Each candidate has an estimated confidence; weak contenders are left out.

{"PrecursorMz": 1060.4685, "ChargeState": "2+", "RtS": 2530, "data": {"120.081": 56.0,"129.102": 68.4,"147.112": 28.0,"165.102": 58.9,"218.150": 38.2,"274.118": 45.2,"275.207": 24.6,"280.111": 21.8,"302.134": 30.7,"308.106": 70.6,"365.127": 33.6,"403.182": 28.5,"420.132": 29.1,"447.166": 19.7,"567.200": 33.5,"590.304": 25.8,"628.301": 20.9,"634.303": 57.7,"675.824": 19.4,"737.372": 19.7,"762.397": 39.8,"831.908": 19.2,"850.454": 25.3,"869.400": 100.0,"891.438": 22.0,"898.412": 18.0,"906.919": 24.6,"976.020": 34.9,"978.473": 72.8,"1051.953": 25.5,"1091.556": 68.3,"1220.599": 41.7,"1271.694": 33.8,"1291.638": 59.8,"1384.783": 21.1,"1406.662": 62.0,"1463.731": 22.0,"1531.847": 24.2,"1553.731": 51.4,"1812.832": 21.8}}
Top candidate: FC[Carbamidomethyl]GW[Oxidation]FDAELSEKGTEEAK - 90%
Calculated monoisotopic mass: 2118.9204 Da; Precursor mass error: +0.9 ppm; Matched intensity: 68%; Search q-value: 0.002; Species: Homo sapiens; Measured neutral mass: 2118.922 Da; Residues the ladder does not order: F1-C2, G13-E16
Annotated peaks: 120.081 imm. F, 129.102 y1-18, 147.112 y1, 218.150 y2, 280.111 a2, 308.106 b2, 365.127 b3, 420.132 internal C[Carbamidomethyl]GW[Oxidation], 567.200 b4, 634.303 y6, 762.397 y7, 869.400 y15-18^2+, 891.438 y8, 906.919 y16^2+, 978.473 y9, 1051.953 p-17^2+, 1091.556 y10, 1220.599 y11, 1291.638 y12, 1406.662 y13, 1553.731 y14, 1812.832 y16

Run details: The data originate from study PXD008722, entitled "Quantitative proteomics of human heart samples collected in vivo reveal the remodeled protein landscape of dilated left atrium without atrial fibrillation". Organism(s): Homo sapiens. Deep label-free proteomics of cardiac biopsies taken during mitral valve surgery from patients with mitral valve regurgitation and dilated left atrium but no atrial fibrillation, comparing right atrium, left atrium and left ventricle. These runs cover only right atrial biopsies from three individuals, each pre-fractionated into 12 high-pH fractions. Sample conditions: material: right atrium biopsy; clinical group: mitral valve regurgitation; fraction: 3. Digestion enzyme: trypsin. The mass spectrometer used was Q Exactive, with HCD as the fragmentation method.